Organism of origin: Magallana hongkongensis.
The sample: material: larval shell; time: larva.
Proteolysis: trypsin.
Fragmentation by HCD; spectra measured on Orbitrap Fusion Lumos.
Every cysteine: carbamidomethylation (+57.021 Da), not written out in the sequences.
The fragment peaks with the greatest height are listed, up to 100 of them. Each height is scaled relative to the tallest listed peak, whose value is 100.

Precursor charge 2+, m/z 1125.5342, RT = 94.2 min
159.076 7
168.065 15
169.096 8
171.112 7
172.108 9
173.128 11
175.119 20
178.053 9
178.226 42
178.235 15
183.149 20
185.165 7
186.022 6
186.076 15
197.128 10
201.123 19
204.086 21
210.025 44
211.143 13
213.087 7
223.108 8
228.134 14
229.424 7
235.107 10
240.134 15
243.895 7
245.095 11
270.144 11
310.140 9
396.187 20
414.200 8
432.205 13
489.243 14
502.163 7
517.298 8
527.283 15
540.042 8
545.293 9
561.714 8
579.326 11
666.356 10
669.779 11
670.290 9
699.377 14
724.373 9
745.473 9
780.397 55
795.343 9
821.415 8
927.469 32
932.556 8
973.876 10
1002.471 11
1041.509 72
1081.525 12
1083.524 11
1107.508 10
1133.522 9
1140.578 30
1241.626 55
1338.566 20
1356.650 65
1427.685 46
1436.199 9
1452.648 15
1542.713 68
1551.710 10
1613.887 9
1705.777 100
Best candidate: GSLSSIYDADTVNFGGSSFGLR
How sure: very high, 99%
Calculated mass: 2249.0600 Da | Mass error: -2.8 ppm | Specificity: one end was not made by the enzyme | Order taken from the database: G1-S5, S18-L21
Assigned peaks: [(175.119, "y1"), (579.326, "y5"), (666.356, "y6"), (780.397, "y8"), (927.469, "y9"), (1041.509, "y10"), (1140.578, "y11"), (1241.626, "y12"), (1356.650, "y13"), (1427.685, "y14"), (1542.713, "y15"), (1705.777, "y16"), (432.205, "b5"), (545.293, "b6"), (240.134, "b3-18"), (414.200, "b5-18"), (527.283, "b6-18"), (1452.648, "b14-18"), (517.298, "a6"), (171.112, "int GL"), (173.128, "int SL-28"), (201.123, "int SL"), (235.107, "int SF")]